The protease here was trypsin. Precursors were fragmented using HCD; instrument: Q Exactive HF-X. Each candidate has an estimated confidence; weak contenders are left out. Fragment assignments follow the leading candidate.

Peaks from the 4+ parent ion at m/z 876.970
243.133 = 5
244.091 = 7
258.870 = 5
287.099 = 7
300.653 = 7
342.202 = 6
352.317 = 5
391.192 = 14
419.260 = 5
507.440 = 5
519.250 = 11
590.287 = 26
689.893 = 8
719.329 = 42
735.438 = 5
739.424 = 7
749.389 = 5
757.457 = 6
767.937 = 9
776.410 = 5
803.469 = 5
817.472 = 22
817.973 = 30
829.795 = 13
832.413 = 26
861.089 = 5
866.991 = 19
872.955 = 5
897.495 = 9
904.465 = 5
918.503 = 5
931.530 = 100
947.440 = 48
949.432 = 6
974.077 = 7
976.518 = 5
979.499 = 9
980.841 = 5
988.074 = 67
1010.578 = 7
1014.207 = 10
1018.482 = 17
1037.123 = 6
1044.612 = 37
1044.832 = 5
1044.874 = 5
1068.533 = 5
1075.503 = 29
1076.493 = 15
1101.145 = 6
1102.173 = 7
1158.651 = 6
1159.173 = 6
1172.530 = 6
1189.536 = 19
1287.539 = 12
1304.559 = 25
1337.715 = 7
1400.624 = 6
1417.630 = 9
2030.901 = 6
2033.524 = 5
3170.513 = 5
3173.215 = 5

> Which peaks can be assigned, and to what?
931.530 (b19^2+), 988.074 (b20^2+), 947.440 (y8), 719.329 (y6), 1044.612 (b21^2+), 817.973 (b17^2+ isotope), 1075.503 (y10), 832.413 (y7), 590.287 (y5), 1304.559 (y12), 817.472 (b17^2+), 1189.536 (y11), 1018.482 (y9), 391.192 (y3), 829.795 (b25^3+), 1287.539 (y12-17), 519.250 (y4), 767.937 (b16^2+), 1417.630 (y13), 689.893 (b14^2+), 739.424 (b15^2+), 244.091 (internal GAD), 287.099 (internal DNG), 757.457 (b7), 1400.624 (y13-17), 1172.530 (y11-17), 342.202 (internal VEI), 1158.651 (b23^2+), 1101.145 (b22^2+), 243.133 (internal EI)

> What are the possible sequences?
KGFTPLILAATAGHVGVVEILLDNGADIEAQSER
Match confidence: 0.99

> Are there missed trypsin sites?
1 skipped, after K1.

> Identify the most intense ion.
The signal at m/z 931.530 is annotated b19^2+: the first 19 residues (KGFTPLILAATAGHVGVVE), charge 2+.